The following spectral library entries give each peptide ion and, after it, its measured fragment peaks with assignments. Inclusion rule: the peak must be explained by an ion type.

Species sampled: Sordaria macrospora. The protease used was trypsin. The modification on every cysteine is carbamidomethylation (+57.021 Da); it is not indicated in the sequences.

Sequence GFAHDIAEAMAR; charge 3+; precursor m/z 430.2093
448.234:999 (y4),
577.276:665 (y5),
377.196:524 (y3),
175.119:414 (y1),
120.081:403 (Imm-F),
246.156:381 (y2),
528.220:371 (b5),
641.305:324 (b6),
102.055:297 (Imm-E),
177.102:266 (a2),
559.266:260 (y5-H2O),
712.340:257 (b7),
324.130:187 (int. AHD),
684.343:176 (a7),
110.072:168 (Imm-H),
209.103:159 (int. AH),
648.312:153 (y6),
253.093:151 (int. HD),
229.130:141 (y2-NH3),
104.053:126 (Imm-M),
201.086:121 (int. AE),
841.388:112 (b8),
613.305:109 (a6),
876.425:108 (y8),
203.085:95 (int. AM),
437.215:86 (int. AHDI),
173.091:80 (int. AE-CO),
360.168:72 (y3-NH3),
413.194:72 (b4),
471.198:62 (int. FAHD),
761.392:59 (y7),
181.108:52 (int. AH-CO),
385.197:44 (a4),
510.209:42 (b5-H2O),
205.097:42 (b2)
Confidence: very strong

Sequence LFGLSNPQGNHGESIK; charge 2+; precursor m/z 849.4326
1066.526:999 (y10),
318.181:592 (b3),
841.417:410 (y8),
1267.599:298 (y12),
233.165:263 (a2),
261.160:205 (b2),
1180.565:164 (y11),
1049.510:142 (y10-NH3),
670.348:115 (y6),
147.113:112 (y1),
533.290:99 (y5),
533.767:95 (y10 2+),
347.228:79 (y3),
1163.548:77 (y11-NH3),
1048.506:58 (y10-H2O),
129.102:55 (y1-H2O),
1250.584:55 (y12-NH3),
632.335:54 (b6),
952.442:53 (y9-NH3),
258.145:51 (int. GLS),
784.383:45 (y7),
840.918:42 (p-NH3 2+),
226.119:42 (int. PQ),
719.357:41 (y14 2+),
143.118:38 (int. GL-CO),
171.113:36 (int. GL),
1437.698:36 (y14),
240.134:36 (int. GLS-H2O),
130.086:34 (y1-NH3),
1421.660:34 (b14-NH3),
824.400:32 (y8-NH3),
615.319:32 (b6-NH3),
202.081:28 (int. SN),
201.123:27 (int. LS)
Confidence: very strong

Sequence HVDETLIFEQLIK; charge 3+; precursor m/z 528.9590
777.453:999 (y6),
695.334:621 (b6),
564.240:502 (b5-H2O),
120.081:423 (Imm-F),
582.249:393 (b5),
677.324:343 (b6-H2O),
405.176:313 (int. FEQ),
630.382:296 (y5),
890.531:248 (y7),
518.259:245 (int. IFEQ),
237.134:206 (b2),
147.113:179 (y1),
110.069:159 (Imm-H),
209.139:140 (a2),
808.418:132 (b7),
667.336:126 (a6),
481.202:125 (b4),
501.339:119 (y4),
277.118:117 (int. FE),
233.165:91 (int. IF-CO),
129.102:90 (y1-H2O),
199.180:88 (int. LI-CO),
260.196:83 (y2),
130.086:82 (y1-NH3),
373.280:81 (y3),
352.160:71 (b3),
371.191:70 (int. EQL),
249.123:60 (int. FE-CO),
612.371:59 (y5-H2O),
258.109:57 (int. EQ),
261.159:55 (int. IF),
484.311:54 (y4-NH3),
334.149:50 (b3-H2O),
240.098:47 (int. EQ-H2O),
242.149:42 (int. QL),
554.256:41 (a5),
355.235:37 (int. QLI),
790.412:26 (b7-H2O),
483.330:25 (y4-H2O),
353.181:21 (int. EQL-H2O),
214.155:20 (int. QL-CO),
227.175:20 (int. LI),
390.200:17 (int. IFE),
459.206:16 (int. DETL)
Confidence: very strong

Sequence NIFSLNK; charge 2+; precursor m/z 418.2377
200.139:999 (a2),
86.097:486 (Imm-L/I),
608.341:369 (y5),
261.156:221 (y2),
461.270:197 (y4),
129.102:182 (y1-H2O),
183.113:156 (int. SL-H2O),
228.134:148 (b2),
120.081:124 (Imm-F),
374.238:85 (y3),
147.113:70 (y1),
84.081:69 (Imm-K-NH3),
87.056:55 (a1),
244.129:53 (y2-NH3),
235.108:48 (int. FS),
130.087:38 (y1-NH3),
590.331:34 (y5-H2O),
462.235:21 (b4),
201.123:20 (int. SL),
243.145:20 (y2-H2O),
173.128:18 (int. SL-CO),
207.113:16 (int. FS-CO),
217.097:11 (int. FS-H2O)
Confidence: strong

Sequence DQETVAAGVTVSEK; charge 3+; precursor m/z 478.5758
563.304:999 (y5),
719.395:645 (y7),
363.188:589 (y3),
462.256:284 (y4),
790.431:281 (y8),
129.102:278 (y1-H2O),
456.173:251 (b4-H2O),
555.240:248 (b5-H2O),
244.093:243 (b2),
173.129:183 (int. TV-CO),
662.374:171 (y6),
147.113:157 (y1),
644.283:140 (b6),
201.123:134 (int. TV),
861.471:130 (y9),
474.183:116 (b4),
258.145:111 (y2-H2O),
373.134:109 (b3),
626.278:107 (b6-H2O),
573.249:87 (b5),
276.156:86 (y2),
754.334:77 (b8-H2O),
227.066:70 (b2-NH3),
701.381:57 (y7-H2O),
130.086:56 (y1-NH3),
115.087:53 (int. AA-CO),
157.097:49 (int. GV),
143.082:47 (int. AA),
351.195:45 (y7-H2O 2+),
226.083:42 (b2-H2O),
772.344:38 (b8),
258.111:33 (int. QE),
171.113:28 (int. VA),
129.066:27 (int. AG),
627.267:27 (b6-NH3),
217.083:27 (int. SE),
345.179:24 (y3-H2O),
200.103:24 (int. AAG),
183.113:23 (int. TV-H2O),
101.070:22 (Imm-Q),
329.181:20 (int. AGVT),
545.294:19 (y5-H2O)
Confidence: very strong

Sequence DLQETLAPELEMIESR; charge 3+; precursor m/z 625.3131
635.318:999 (y5),
764.359:927 (y6),
1103.540:677 (y9),
877.445:592 (y7),
504.277:531 (y4),
201.123:468 (a2),
262.151:430 (y2),
227.102:380 (int. PE),
391.193:368 (y3),
1006.493:352 (y8),
771.389:289 (b7),
199.107:235 (int. PE-CO),
753.374:195 (b7-H2O),
552.280:188 (y9 2+),
682.342:185 (b6-H2O),
229.118:181 (b2),
569.254:173 (b5-H2O),
340.187:149 (int. PEL),
469.230:145 (int. PELE),
543.269:127 (y9-H2O 2+),
587.263:120 (b5),
243.134:114 (int. EL),
175.119:113 (y1),
746.343:108 (y6-H2O),
258.108:103 (int. QE),
988.466:98 (y8-H2O),
215.138:95 (int. TL),
341.146:91 (int. QET-H2O),
700.348:89 (b6),
357.177:88 (b3),
486.216:78 (b4),
600.269:46 (int. PELEM),
242.149:43 (int. LQ),
359.155:41 (int. QET),
374.170:39 (y3-NH3),
240.097:39 (int. QE-H2O),
245.127:37 (y2-NH3),
187.143:32 (int. TL-CO),
298.139:27 (int. APE),
371.190:25 (int. LQE)
Confidence: very strong